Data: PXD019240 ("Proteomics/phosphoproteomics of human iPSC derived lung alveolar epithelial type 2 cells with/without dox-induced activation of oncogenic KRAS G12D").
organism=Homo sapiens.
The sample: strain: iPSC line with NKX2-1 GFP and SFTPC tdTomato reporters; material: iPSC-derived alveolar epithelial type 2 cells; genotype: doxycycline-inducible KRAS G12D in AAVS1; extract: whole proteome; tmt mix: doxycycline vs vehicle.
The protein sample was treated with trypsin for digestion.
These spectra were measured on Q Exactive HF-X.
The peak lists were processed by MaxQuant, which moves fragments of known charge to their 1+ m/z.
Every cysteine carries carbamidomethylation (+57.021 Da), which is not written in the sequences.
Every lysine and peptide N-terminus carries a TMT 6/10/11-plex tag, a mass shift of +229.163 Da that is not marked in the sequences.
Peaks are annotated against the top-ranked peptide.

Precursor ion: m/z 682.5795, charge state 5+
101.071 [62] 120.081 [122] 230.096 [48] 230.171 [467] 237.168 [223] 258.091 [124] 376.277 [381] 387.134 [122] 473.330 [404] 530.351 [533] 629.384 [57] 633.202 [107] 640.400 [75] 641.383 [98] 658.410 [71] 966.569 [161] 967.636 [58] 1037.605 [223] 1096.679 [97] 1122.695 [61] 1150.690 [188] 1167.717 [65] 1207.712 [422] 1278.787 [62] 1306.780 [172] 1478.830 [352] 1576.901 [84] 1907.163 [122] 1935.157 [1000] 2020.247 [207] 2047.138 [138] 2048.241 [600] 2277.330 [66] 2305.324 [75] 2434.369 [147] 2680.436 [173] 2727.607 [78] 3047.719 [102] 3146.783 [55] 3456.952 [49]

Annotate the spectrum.
immonium Q 101.071, int(PC-CO) 230.096, whole tag 230.171, y2^2+ 237.168, int(PC) 258.091, y1 376.277, int(PCE) 387.134, y2 473.330, y3 530.351, int(GDVK) 629.384, int(PCEMD) 633.202, y4-H2O 640.400, y4-NH3 641.383, y4 658.410, b4 966.569, b5 1037.605, a6 1122.695, b6 1150.690, b7 1207.712, a8 1278.787, b8 1306.780, b10 1478.830, a12 1907.163, b12 1935.157, a13 2020.247, b13 2048.241, a15 2277.330, b15 2305.324, b16 2434.369, b18 2680.436

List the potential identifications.
1. YKSEALGVGDVKLPCEMDAQGPK	99%

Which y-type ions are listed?
y1, y2, y3 and y4.

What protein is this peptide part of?
Testin (TES, Q9UGI8), residues 182 to 204.

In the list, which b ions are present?
b4, b5, b6, b7, b8, b10, b12, b13, b15, b16 and b18.

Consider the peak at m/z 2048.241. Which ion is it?
Peak at m/z 2048.241, assigned b13: the first 13 residues (YKSEALGVGDVKL), charge 1+.